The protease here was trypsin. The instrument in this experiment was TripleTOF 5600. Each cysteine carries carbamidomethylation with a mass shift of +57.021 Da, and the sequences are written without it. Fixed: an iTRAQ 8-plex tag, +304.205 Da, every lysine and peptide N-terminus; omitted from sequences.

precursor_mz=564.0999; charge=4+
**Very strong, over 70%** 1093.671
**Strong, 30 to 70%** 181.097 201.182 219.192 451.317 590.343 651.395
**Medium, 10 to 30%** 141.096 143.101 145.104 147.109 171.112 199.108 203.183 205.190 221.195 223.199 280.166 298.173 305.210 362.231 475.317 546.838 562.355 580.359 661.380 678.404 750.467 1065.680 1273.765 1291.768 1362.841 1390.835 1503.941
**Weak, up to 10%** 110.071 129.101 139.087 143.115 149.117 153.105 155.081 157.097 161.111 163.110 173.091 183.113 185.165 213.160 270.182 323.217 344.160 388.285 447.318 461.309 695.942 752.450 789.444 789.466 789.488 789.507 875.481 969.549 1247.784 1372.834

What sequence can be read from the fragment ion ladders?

Precursor (4+) at m/z 564.0999: neutral mass 2252.370 Da.

We read the y series from the C-terminus, starting from water plus a proton (19.018):
y1 451.317: +432.299 = K(+304.21)
y2 580.359: +129.042 = E
y3 651.395: +71.036 = A
y4 750.467: +99.072 = V
Last y -> MH+ (whole peptide): 1502.91 = a stretch that the mass alone does not identify

The b series goes from the N-terminus, and its starting value is a proton (1.007):
b1 362.231: +361.224 = G with the terminal +304.21
b2 475.317: +113.086 = L/I
b3 590.343: +115.026 = D
b4 661.380: +71.037 = A
b5 1093.671: +432.291 = K(+304.21)
b7 1291.768: +198.097 = possibly P + T (order not shown)
b8 1390.835: +99.067 = V

Joining the ladders at b 1390.835 and y 750.467: 113.08 = L/I

Sequence with mass gaps: GLDAK<gap 198.097>VLVAEK. Read L as L or I.

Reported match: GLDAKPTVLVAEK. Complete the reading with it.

PT accounts for the 198.097 gap (calc. 198.100).
Calculated mass 2252.387 Da; observed 2252.370 Da.

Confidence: firm
Peak labels:
ion	m/z
y1	451.317
y2	580.359
y3	651.395
y4	750.467
b1	362.231
b2	475.317
b3	590.343
b4	661.380
b5	1093.671
b7	1291.768
b8	1390.835
b8++	695.942
b9	1503.941
b7-H2O	1273.765
b8-H2O	1372.834
a2	447.318
a3	562.355
a5	1065.680
internal VA	171.112
internal PT-H2O	181.097
internal VL-CO	185.165
internal PT	199.108
internal VL	213.160
internal PTV-H2O	280.166
internal PTV	298.173
tag ion	305.210